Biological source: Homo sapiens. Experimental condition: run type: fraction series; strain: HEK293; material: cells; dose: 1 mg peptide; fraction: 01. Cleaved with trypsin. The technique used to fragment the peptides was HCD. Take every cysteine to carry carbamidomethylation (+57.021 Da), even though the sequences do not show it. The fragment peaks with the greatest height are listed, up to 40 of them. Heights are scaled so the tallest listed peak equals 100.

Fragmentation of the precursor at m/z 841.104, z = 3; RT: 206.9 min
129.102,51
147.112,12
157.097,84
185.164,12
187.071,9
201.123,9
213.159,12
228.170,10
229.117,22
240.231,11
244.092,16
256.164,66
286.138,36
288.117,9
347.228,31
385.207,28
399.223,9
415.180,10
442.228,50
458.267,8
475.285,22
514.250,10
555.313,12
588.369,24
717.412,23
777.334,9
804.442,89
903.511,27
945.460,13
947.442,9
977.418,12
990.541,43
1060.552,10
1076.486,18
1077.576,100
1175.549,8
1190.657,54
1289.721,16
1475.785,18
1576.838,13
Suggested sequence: [+43.0058]-LVEGLDQFTGEVISSVSELQSLK [confident, 99%]
Modified residues: carbamylation on the N-terminus
Elemental formula: C110H181N27O40
Calculated monoisotopic mass: 2520.2959 Da
Share of listed intensity explained: 92%
Measured neutral mass: 2520.290 Da
Identified fragments:
129.102: a1+
147.112: y1+
157.097: b1+
185.164: internal VI-CO
187.071: internal EG
201.123: internal IS
213.159: internal VI
228.170: a2+
229.117: internal VE
244.092: internal DQ
256.164: b2+
286.138: internal VEG
288.117: internal TGE
347.228: y3+
385.207: b3+
399.223: internal VEGL
415.180: internal EGLD
442.228: b4+
475.285: y4+
555.313: b5+
588.369: y5+
717.412: y6+
804.442: y7+
903.511: y8+
945.460: b8+
990.541: y9+
1060.552: y10-NH3+
1077.576: y10+
1190.657: y11+
1289.721: y12+
1475.785: y14+
1576.838: y15+